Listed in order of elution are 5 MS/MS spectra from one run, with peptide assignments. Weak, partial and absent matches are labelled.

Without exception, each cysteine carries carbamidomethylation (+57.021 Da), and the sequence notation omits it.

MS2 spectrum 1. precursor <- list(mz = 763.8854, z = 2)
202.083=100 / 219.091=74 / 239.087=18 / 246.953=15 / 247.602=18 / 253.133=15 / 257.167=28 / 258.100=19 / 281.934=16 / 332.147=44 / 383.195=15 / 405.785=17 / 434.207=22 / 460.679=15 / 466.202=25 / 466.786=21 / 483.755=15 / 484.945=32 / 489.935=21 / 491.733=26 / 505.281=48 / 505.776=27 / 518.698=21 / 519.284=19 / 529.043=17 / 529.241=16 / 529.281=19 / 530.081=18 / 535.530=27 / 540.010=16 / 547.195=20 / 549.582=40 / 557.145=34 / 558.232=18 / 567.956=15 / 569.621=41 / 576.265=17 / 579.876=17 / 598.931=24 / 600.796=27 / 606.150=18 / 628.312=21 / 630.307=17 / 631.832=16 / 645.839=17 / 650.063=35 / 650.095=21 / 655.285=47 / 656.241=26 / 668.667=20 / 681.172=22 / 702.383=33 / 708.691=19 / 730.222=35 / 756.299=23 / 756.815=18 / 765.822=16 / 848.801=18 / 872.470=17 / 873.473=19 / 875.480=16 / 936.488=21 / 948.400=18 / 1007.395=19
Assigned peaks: {"b3": 332.15, "y8++": 505.28, "b5": 655.29, "y7": 872.47}
Best match: TETWHPETEIKR (confidence 85%)
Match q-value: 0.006

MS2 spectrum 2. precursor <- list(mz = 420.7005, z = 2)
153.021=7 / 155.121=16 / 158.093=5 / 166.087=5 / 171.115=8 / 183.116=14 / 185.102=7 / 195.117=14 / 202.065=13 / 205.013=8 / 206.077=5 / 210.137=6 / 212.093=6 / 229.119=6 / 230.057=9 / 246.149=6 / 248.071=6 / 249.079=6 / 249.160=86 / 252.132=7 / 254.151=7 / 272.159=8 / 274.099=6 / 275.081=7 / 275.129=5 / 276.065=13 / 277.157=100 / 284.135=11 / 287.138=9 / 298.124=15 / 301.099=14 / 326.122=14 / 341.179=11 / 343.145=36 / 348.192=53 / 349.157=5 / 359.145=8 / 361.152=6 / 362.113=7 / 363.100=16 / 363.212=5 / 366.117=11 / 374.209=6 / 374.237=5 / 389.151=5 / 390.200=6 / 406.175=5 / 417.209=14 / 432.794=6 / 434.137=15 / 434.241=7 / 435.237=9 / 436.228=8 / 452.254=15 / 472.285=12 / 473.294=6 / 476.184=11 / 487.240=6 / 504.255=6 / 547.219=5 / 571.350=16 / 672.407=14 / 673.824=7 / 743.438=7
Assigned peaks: {"y2-NH3": 229.12, "y2": 246.15, "a2": 249.16, "int(LAS-H2O)": 254.15, "int(LAS)": 272.16, "b2": 277.16, "b3": 348.19, "int(SCN)": 362.11, "y3-NH3": 389.15, "y3": 406.18, "b4-H2O": 417.21, "y4-NH3": 476.18, "y5-NH3": 547.22}
Best match: YLASCNL (confidence 65%)

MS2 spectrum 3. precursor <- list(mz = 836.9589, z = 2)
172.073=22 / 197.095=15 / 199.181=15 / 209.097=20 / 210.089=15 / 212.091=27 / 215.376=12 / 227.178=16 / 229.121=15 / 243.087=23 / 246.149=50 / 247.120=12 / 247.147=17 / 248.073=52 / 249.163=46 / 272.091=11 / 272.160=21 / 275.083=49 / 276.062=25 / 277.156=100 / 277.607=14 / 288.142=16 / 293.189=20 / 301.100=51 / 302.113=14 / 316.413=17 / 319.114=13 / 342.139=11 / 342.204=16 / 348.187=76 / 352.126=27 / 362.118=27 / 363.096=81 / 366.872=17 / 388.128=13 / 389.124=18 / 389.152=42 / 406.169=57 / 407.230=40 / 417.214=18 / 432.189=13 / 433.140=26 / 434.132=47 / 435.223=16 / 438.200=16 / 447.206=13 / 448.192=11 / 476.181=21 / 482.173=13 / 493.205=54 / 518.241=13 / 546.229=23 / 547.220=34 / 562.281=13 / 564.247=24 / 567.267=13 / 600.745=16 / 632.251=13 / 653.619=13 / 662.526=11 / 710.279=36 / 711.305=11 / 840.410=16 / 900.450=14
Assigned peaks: {"a2": 199.18, "b2": 227.18, "y4": 562.28}
Best match: IILDLTQGKEQCRV (confidence 60%)

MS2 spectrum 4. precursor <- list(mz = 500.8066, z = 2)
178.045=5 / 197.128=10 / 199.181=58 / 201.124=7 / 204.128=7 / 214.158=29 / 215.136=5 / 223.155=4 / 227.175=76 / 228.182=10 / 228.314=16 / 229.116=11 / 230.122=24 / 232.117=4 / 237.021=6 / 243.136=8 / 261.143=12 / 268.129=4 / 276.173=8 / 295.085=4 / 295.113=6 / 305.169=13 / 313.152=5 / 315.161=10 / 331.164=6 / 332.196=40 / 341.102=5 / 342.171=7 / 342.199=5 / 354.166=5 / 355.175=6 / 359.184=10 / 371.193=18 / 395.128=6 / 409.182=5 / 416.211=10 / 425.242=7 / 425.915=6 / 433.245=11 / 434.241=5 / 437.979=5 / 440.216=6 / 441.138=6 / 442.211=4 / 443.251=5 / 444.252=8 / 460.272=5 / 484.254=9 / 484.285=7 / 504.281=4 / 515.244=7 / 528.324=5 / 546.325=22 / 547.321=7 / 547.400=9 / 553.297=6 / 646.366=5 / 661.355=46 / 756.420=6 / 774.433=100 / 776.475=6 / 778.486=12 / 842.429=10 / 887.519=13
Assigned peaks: {"a2": 199.18, "b2": 227.18, "y3-NH3": 315.16, "y3": 332.20, "y4-NH3": 416.21, "y4": 433.25, "int(LDLT)": 443.25, "y5-H2O": 528.32, "y5": 546.33, "y6": 661.36, "y7-H2O": 756.42, "y7": 774.43, "y8": 887.52}
Best match: IILDLTQGK (confidence 99%)
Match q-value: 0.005

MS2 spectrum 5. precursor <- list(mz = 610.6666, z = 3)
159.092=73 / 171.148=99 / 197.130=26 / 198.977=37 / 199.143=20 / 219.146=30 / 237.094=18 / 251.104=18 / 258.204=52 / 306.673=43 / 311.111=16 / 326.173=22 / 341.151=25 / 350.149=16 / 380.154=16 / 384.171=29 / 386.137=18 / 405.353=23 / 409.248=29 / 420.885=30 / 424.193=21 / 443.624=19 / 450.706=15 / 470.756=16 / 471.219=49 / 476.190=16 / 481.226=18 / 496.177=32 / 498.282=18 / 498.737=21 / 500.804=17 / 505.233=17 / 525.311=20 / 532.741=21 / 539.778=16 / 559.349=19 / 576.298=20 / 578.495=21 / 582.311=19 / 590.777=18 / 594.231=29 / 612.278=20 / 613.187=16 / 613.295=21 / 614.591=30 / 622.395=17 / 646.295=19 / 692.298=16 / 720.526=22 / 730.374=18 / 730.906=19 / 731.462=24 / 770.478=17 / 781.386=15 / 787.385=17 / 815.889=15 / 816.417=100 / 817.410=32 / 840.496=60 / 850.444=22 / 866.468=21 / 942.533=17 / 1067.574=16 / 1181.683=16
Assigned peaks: {"a2": 171.15, "b2": 199.14, "int(YNQV)": 505.23, "y9-H2O++": 525.31, "y12++": 730.37, "y14++": 816.42, "y7": 840.50, "y10": 1181.68}
Best match: VVATDYNQVATVFFKK (confidence 90%)
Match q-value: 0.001

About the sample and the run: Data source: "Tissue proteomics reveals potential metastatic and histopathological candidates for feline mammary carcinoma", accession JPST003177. The study profiles the tissue proteome of feline mammary carcinoma to find candidate markers of metastasis and of histological grade and type. Tumour tissues from cats with metastatic and non-metastatic carcinoma, of various grades and types, were analysed by shotgun LC-MS/MS, with control tissues for comparison. Most samples were injected several times. Tissue protein extraction and digestion, shotgun LC-MS/MS proteomics. Protease for the digest: trypsin.